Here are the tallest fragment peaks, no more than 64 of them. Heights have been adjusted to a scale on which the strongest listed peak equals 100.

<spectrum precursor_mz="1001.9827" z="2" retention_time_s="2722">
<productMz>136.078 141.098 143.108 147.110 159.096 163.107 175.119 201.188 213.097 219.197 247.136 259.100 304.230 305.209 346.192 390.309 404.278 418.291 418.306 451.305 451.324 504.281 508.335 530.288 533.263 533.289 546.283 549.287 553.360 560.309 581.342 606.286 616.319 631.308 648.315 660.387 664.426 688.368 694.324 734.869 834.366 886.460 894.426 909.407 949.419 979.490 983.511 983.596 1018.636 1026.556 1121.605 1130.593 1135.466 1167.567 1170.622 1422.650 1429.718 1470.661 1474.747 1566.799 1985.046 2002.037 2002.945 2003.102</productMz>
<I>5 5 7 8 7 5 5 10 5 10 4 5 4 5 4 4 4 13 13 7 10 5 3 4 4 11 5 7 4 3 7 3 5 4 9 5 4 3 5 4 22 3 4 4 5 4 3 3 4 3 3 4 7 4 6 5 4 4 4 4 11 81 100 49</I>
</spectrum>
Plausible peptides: {"[iTRAQ8plex]-IYSSLWN[Deamidated]ADDWATR": 0.30, "[iTRAQ8plex]-LYSSIWN[Deamidated]ADDWATR": 0.30, "[iTRAQ8plex]-LYSSLWN[Deamidated]ADDWATR": 0.30}
Measured neutral mass: 2001.951 Da
Ions assigned for the leading candidate: 175.12 [y1], 533.29 [y4], 648.32 [y5], 834.37 [y7], 949.42 [y8], 1135.47 [y9], 1422.65 [y12], 418.29 [b1], 390.31 [a1], 553.36 [a2], 136.08 [Y immonium]

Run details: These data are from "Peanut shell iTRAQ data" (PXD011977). The specimen is from Arachis hypogaea. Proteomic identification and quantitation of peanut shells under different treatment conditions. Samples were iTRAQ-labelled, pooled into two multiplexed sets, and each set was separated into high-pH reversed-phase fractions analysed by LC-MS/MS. The sample: run type: fraction series; material: shell; extract: high-pH reversed-phase peptide fraction; itraq channels: mixed treatment conditions. Peptides were generated by digestion with trypsin. MS used: TripleTOF 5600.